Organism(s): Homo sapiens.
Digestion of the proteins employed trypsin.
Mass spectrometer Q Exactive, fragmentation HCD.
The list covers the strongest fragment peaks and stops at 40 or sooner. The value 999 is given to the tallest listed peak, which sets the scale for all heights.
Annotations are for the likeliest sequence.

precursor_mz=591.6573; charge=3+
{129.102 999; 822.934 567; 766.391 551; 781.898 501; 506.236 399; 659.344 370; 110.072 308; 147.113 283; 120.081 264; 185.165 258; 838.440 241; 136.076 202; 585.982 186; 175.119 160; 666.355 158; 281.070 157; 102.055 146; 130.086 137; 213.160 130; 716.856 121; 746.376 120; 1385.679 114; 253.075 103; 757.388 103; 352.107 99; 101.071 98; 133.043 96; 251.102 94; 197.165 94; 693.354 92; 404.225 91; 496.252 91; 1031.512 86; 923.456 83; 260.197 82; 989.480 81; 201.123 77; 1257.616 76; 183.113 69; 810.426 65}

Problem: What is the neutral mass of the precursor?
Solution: 1771.950 Da [(m/z − 1.00728) × 3].

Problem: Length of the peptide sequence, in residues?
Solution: It has 14 residues.

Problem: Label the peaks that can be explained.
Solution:
147.113 y(1)
260.197 y(2)
659.344 y(10)^2
716.856 y(11)^2
766.391 y(12)^2
822.934 y(13)^2
693.354 b(11)^2
757.388 b(12)^2
129.102 y(1)-H2O
130.086 y(1)-NH3
585.982 precursor-NH3^3
101.071 imm(Q)
102.055 imm(E)
133.043 imm(C(cam))

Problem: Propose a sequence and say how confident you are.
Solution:
1) KLVDEREC(cam)LLEQIK (very high)